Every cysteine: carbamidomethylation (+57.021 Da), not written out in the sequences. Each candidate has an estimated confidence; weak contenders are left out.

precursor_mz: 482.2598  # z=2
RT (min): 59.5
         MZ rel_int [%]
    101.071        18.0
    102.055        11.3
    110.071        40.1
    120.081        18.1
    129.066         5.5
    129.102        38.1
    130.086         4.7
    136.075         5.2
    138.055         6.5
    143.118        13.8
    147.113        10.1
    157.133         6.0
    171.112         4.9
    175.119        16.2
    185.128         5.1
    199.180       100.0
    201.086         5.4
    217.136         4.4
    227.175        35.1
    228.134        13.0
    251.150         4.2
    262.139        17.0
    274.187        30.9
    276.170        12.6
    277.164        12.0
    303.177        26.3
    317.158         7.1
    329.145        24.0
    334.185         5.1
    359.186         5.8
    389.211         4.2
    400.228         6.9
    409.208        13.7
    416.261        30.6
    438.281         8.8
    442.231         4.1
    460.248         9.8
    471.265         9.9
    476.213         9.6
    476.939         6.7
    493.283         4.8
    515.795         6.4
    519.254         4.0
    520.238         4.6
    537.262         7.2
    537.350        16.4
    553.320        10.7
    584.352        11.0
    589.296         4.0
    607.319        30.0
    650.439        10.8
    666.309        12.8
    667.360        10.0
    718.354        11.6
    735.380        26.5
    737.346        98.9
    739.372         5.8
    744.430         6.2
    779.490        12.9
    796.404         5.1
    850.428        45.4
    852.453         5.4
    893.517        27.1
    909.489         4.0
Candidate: ILAEQFKD
Chance of being right: 99%
Not ruled out: none
Calculated monoisotopic mass: 962.5073 Da | Matched intensity: 43% | Cleavages seen: 6 of 7 | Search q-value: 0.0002
Ion assignments: immonium Q at 101.071; immonium E at 102.055; immonium F at 120.081; a2 at 199.180; b2 at 227.175; y2 at 262.139; internal-AEQ at 329.145; y3 at 409.208; internal-LAEQ at 442.231; internal-AEQF at 476.213; y4-H2O at 519.254; y4-NH3 at 520.238; y4 at 537.262; y5 at 666.309; y6 at 737.346; y7 at 850.428
Probably co-isolated: RPLAVLENHLAGR (3+), giving y1 at 175.119; y3 at 303.177; y4 at 416.261; b4 at 438.281; b5 at 537.350; y5 at 553.320; y6 at 667.360; y7 at 796.404; b8 at 893.517; y8 at 909.489

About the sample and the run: Protease for the digest: trypsin. How were the spectra acquired? On Orbitrap Exploris 480, using HCD.